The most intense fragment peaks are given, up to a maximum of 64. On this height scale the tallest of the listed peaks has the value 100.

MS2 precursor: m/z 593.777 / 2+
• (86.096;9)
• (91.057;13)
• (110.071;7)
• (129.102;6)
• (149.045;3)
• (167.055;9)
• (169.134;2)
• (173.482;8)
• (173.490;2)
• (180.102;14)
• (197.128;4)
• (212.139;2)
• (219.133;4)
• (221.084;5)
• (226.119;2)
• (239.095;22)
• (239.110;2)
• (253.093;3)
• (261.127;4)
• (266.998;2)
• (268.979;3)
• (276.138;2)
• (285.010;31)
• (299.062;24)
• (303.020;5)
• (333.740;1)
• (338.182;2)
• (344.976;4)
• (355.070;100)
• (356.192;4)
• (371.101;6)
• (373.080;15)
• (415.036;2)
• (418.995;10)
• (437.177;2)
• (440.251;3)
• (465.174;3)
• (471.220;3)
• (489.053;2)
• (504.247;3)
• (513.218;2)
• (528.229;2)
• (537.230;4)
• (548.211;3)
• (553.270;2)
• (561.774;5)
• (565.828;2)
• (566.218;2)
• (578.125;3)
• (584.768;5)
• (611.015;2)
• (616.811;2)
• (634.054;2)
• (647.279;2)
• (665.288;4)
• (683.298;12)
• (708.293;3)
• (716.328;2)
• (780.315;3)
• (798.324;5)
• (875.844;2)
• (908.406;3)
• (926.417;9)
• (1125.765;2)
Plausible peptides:
- IM(+15.99)KDPDDHTV, very high
PTMs: oxidation on M2
Elemental formula: C49H79N13O19S
Theoretical neutral mass: 1185.5336 Da
Share of listed intensity explained: 23%
Backbone bonds with an ion: 7 of 9
Species: Homo sapiens
Precursor neutral mass: 1185.539 Da
Residues the ladder does not order: P5-D6, T9-V10
Fragment annotation:
86.096,imm. L/I
110.071,imm. H
197.128,b(2)-CH4SO
219.133,y(2)
261.127,b(2)
338.182,y(3)-H2O
356.192,y(3)
440.251,b(4)-CH4SO
471.220,y(4)
504.247,b(4)
528.229,y(9)-H2O++
537.230,y(9)++
561.774,precursor-CH4SO++
584.768,precursor-H2O++
665.288,y(6)-H2O
683.298,y(6)
716.328,b(6)
780.315,y(7)-H2O
798.324,y(7)
908.406,y(8)-H2O
926.417,y(8)

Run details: organism=Homo sapiens. Conditions of this sample: run type: fraction series; strain: SK-N-MC expressing HLA-A*02:01; material: cells; health: Ewing sarcoma; treatment: interferon gamma; dose: 100 IU/mL; time: 24 h; extract: HLA class I peptides (bb7.2 immunoprecipitation); fraction: 1. Enzyme field: none; sample not digested. Fragmentation was carried out by HCD, with Orbitrap Fusion as the instrument.